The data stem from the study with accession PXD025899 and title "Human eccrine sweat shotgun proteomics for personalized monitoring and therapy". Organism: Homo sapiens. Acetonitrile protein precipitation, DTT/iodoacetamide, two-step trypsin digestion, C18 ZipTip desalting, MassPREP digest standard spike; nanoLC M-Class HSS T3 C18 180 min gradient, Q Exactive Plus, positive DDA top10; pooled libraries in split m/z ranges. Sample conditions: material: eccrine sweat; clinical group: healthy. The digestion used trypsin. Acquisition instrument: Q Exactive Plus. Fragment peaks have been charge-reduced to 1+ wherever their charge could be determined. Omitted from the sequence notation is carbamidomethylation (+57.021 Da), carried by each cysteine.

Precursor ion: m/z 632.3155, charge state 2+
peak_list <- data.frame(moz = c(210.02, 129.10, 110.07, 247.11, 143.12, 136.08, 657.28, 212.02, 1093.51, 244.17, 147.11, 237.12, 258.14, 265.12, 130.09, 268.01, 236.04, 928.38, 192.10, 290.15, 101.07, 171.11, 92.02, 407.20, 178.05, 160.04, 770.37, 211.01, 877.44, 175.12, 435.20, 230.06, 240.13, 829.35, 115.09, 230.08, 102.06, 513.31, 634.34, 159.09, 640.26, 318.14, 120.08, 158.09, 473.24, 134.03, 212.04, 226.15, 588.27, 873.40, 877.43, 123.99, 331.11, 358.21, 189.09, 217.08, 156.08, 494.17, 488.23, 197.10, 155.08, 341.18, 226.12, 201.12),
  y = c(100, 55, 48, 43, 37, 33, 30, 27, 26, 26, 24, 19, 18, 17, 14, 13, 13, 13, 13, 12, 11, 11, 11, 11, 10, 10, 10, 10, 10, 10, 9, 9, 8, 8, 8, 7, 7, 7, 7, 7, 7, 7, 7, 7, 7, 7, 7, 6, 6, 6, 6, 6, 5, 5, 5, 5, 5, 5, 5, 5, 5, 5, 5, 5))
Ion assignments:
y1: 147.11
y5: 634.34
y7: 877.44
y9: 1093.51
b2: 171.11
b3: 258.14
y1-H2O: 129.10
y1-NH3: 130.09
y4-H2O: 488.23
b3-H2O: 240.13
a2: 143.12
E immonium: 102.06
W immonium: 159.09
Top candidate: GLSEGWKETEK (99%)
Modifications: none | Explained intensity: 26% | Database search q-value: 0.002 | Protein's organism: Homo sapiens | Measured neutral mass: 1262.616 Da